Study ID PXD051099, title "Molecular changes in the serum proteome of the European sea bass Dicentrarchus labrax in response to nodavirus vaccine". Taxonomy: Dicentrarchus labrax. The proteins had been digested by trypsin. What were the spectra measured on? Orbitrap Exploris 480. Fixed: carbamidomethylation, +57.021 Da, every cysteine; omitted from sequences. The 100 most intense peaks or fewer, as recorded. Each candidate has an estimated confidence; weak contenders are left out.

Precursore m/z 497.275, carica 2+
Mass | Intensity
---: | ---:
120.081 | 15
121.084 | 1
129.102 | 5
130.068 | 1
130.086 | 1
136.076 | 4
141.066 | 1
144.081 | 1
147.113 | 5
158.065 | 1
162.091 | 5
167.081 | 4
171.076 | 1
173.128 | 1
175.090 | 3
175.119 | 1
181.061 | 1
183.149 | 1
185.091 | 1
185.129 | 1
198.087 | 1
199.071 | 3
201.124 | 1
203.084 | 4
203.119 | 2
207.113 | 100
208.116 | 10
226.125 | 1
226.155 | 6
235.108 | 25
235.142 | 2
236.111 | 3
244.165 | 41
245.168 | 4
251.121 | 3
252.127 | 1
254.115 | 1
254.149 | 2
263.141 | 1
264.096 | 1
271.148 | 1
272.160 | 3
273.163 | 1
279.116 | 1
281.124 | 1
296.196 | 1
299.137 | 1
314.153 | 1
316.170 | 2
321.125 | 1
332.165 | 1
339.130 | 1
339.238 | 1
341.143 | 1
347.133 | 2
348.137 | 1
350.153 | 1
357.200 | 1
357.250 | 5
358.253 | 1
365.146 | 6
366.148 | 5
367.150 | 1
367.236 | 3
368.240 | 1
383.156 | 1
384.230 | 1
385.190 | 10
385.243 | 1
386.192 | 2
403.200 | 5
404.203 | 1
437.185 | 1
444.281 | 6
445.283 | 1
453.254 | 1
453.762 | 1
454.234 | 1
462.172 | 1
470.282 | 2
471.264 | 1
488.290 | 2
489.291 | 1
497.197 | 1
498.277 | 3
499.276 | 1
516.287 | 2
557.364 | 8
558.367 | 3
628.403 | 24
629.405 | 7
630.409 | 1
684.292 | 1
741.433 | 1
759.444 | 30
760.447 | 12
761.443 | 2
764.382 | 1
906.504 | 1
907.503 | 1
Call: SFMALSLPK (0.99)
Calculated mass: 992.5365 Da
Intensity explained: 80%
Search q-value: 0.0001
From protein: Serpin domain-containing protein (LOC127368456, A0A8C4H2Q1)
Residues: 299-307
Neutral mass: 992.535 Da
Residues the ladder does not order: none
Assignments: 147.113 [y1], 244.165 [y2], 357.250 [y3], 444.281 [y4], 557.364 [y5], 628.403 [y6], 759.444 [y7], 906.504 [y8], 453.762 [y8++], 235.108 [b2], 437.185 [b4], 129.102 [y1-H2O], 130.086 [y1-NH3], 226.155 [y2-H2O], 339.238 [y3-H2O], 741.433 [y7-H2O], 207.113 [a2], 173.128 [internal LS-CO], 175.090 [internal MA-CO], 185.129 [internal AL], 201.124 [internal LS], 203.084 [internal MA], 251.121 [internal FM-CO], 254.149 [internal ALS-H2O], 272.160 [internal ALS], 279.116 [internal FM], 316.170 [internal MAL], 350.153 [internal FMA], 385.243 [internal ALSL], 403.200 [internal MALS], 120.081 [imm F], 121.084 [imm F iso1], 208.116 [a2 iso1], 236.111 [b2 iso1], 245.168 [y2 iso1], 252.127 [internal FM-CO iso1], 273.163 [internal ALS iso1], 358.253 [y3 iso1], 404.203 [internal MALS iso1], 445.283 [y4 iso1], 558.367 [y5 iso1], 629.405 [y6 iso1], 630.409 [y6 iso2], 760.447 [y7 iso1], 907.503 [y8 iso1]